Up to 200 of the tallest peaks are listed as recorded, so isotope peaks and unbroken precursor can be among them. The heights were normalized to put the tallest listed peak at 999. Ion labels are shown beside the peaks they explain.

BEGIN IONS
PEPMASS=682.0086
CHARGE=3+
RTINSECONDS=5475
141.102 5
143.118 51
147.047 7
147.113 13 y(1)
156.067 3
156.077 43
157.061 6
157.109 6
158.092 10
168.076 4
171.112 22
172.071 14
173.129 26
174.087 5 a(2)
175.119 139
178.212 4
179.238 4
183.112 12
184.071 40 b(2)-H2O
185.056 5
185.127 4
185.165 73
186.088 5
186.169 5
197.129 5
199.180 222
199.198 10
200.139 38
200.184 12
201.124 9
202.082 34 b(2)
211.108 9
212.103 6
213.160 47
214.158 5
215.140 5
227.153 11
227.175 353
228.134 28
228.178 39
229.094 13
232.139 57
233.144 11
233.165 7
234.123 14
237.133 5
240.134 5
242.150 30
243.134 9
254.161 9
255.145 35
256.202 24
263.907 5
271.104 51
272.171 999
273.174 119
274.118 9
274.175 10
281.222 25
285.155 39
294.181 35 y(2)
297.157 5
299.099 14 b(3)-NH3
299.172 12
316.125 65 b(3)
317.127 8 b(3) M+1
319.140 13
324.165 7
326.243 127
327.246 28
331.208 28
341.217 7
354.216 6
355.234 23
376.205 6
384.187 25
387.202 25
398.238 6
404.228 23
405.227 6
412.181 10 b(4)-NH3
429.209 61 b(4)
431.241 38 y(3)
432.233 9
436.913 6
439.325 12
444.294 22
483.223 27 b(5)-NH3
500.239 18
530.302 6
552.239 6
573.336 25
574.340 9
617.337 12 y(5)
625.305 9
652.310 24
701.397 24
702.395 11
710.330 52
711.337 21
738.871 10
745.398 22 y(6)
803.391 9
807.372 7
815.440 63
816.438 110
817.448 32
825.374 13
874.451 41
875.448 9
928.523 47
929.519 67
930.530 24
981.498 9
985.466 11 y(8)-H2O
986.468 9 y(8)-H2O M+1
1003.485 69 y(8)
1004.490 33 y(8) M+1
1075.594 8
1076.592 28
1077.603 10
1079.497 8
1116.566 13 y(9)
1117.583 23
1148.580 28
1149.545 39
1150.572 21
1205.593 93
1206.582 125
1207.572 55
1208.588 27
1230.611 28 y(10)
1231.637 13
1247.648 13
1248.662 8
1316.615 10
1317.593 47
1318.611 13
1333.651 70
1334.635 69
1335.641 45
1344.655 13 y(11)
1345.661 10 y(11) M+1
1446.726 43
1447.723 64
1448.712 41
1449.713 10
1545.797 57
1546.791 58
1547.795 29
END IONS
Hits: {"(cam)-SGNLASLNNLEEQSVHFK": 0.40}

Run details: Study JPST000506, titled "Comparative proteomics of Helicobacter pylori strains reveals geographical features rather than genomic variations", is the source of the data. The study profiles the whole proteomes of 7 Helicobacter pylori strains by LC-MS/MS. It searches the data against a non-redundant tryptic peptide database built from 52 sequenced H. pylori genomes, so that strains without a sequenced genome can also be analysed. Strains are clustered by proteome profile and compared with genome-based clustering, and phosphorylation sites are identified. Sample conditions: organism: Helicobacter pylori. The digesting enzyme was trypsin.